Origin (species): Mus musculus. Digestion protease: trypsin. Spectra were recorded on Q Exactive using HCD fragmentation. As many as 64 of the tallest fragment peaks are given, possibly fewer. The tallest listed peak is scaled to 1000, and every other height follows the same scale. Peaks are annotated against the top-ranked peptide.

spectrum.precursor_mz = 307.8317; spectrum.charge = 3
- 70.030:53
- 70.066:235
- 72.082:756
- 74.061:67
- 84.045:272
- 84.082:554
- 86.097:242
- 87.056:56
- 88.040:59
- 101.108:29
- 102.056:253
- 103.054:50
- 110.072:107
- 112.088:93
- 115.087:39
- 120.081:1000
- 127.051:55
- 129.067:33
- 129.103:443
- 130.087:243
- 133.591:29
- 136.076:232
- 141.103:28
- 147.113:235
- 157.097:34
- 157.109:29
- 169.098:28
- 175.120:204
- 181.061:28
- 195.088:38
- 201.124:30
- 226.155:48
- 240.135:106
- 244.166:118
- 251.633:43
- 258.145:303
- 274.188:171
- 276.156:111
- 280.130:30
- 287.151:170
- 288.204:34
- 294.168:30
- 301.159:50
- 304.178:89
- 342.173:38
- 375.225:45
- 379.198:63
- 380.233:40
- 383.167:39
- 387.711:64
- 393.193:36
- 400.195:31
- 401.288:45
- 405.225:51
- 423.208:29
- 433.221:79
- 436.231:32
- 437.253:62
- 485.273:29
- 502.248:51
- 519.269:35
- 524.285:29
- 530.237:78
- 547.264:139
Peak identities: 147.113 = y1; 74.061 = y1++; 276.156 = y2; 375.225 = y3; 387.711 = y6++; 304.178 = b2; 433.221 = b3; 547.264 = b4; 129.103 = y1-H2O; 130.087 = y1-NH3; 258.145 = y2-H2O; 379.198 = y6-NH3++; 287.151 = b2-NH3; 530.237 = b4-NH3; 405.225 = a3; 519.269 = a4; 400.195 = int. REN; 72.082 = imm V; 84.045 = imm E-H2O; 84.082 = imm K-NH3; 87.056 = imm N; 101.108 = imm K; 102.056 = imm E; 112.088 = imm R-NH3; 120.081 = imm F
Peptide call: FRENVEK - 0.99
Mass error: +1.8 ppm; Bonds covered: 6 of 6; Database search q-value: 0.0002; Protein match: Transmembrane 9 superfamily member 1 (Tm9sf1, Q9DBU0); Species: Mus musculus; Precursor neutral mass: 920.473 Da; Order not shown by the fragments: none